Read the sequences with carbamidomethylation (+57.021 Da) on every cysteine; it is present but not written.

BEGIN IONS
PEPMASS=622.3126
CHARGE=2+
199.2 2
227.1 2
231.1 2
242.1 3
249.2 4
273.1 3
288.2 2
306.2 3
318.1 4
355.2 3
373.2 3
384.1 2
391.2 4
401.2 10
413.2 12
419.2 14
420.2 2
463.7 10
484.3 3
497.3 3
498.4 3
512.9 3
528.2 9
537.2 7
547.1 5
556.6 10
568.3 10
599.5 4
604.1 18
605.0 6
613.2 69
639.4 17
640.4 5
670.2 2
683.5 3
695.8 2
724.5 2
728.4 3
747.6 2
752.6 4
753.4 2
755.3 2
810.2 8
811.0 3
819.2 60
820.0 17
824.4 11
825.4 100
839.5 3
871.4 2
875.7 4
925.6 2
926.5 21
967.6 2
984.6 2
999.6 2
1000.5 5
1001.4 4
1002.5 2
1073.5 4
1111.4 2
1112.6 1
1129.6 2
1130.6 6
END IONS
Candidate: IGFTPDEEIGR(+10)
Assignment confidence: 99%
Other possibilities: none close
Modifications: a heavy SILAC label on R11
Calculated mass: 1242.6120 Da
Precursor error: -1.1 ppm
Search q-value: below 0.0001
Protein: Peptidase T (pepT, A6QF52)
Position in protein: 168-178
Organism: Staphylococcus aureus
Marked peaks:
m/z 242.1: y2
m/z 355.2: y3
m/z 484.3: y4
m/z 728.4: y6
m/z 825.4: y7
m/z 413.2: y7++
m/z 926.5: y8
m/z 463.7: y8++
m/z 1073.5: y9
m/z 537.2: y9++
m/z 1130.6: y10
m/z 318.1: b3
m/z 419.2: b4
m/z 1002.5: b9
m/z 528.2: y9-H2O++
m/z 401.2: b4-H2O
m/z 498.4: b5-H2O
m/z 871.4: b8-H2O
m/z 984.6: b9-H2O
m/z 391.2: a4
m/z 420.2: b4 13C

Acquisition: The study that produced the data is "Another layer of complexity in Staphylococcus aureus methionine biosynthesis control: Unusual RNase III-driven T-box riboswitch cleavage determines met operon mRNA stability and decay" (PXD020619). Taxonomy: Staphylococcus aureus subsp. aureus str. Newman. Experimental condition: strain: Newman; material: cells; medium: chemically defined medium without methionine; treatment: methionine addition after methionine deprivation; dose: 10 mM methionine. Cleavage enzyme: trypsin. The fragment scans are low resolution (about ±0.5 m/z).